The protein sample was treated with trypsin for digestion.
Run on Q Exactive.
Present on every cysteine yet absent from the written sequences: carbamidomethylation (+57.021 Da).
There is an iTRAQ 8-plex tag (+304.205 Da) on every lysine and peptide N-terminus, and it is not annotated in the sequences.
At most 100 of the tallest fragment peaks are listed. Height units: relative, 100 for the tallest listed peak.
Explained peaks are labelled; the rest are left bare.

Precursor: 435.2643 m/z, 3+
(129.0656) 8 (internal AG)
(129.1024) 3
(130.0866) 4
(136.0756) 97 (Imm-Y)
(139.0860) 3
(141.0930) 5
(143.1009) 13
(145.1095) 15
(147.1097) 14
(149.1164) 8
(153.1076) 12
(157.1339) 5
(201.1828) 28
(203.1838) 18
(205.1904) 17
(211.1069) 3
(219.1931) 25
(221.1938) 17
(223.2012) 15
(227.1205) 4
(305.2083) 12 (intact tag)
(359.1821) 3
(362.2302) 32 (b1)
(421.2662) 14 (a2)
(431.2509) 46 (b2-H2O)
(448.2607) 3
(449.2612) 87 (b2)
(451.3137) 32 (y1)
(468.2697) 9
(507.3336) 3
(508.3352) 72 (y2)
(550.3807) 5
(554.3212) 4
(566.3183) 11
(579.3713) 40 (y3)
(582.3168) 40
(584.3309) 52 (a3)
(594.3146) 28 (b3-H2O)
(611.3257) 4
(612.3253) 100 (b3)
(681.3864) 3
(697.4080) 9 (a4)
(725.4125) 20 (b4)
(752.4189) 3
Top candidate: GSYLAGK, 0.98
Modified residues: only the fixed ones | Mass error: -3.6 ppm | Share of listed intensity explained: 68% | Protein's organism: Ctenopharyngodon idella | Measured neutral mass: 1302.771 Da